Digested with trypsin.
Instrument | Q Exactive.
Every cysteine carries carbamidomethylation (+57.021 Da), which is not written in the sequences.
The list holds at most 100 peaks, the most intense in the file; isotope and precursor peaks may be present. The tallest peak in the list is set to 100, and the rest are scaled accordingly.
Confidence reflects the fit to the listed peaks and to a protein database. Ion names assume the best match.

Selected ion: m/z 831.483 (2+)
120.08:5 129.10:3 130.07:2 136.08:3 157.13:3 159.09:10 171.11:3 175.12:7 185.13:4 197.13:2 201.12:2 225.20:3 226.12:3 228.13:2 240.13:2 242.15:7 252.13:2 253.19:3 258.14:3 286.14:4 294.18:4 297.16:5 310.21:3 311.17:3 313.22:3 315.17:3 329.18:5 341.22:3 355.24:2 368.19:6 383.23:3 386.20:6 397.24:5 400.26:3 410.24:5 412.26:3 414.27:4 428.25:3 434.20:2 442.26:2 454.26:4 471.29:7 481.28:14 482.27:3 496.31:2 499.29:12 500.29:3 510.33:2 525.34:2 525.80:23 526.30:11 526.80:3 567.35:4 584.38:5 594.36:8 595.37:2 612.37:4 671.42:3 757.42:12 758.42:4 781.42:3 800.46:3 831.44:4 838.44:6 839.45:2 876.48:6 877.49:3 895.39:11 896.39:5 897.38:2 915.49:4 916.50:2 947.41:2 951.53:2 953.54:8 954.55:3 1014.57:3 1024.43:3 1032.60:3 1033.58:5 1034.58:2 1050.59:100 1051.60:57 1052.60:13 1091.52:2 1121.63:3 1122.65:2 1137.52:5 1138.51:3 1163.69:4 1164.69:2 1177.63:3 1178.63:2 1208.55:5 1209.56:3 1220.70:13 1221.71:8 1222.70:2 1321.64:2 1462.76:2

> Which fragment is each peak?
{"175.12": "y1", "434.20": "y4", "757.42": "y7", "953.54": "y9", "1050.59": "y10", "525.80": "y10^2+", "1163.69": "y11", "1220.70": "y12", "185.13": "b2", "329.18": "b4", "499.29": "b6", "612.37": "b7", "1033.58": "y10-NH3", "311.17": "b4-H2O", "481.28": "b6-H2O", "594.36": "b7-H2O", "157.13": "a2", "471.29": "a6", "584.38": "a7", "171.11": "internal GL", "197.13": "internal PV", "201.12": "internal LS", "228.13": "internal GLG", "294.18": "internal PPV", "310.21": "internal VPI", "315.17": "internal SGLG", "341.22": "internal GLGL", "500.29": "b6 iso1", "526.30": "y10^2+ iso1", "526.80": "y10^2+ iso2", "595.37": "b7-H2O iso1", "758.42": "y7 iso1", "954.55": "y9 iso1", "1034.58": "y10-NH3 iso1", "1051.60": "y10 iso1", "1052.60": "y10 iso2", "1164.69": "y11 iso1", "1221.71": "y12 iso1", "1222.70": "y12 iso2"}

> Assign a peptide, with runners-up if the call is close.
ALSGLGLPPVPILSGDR (99%)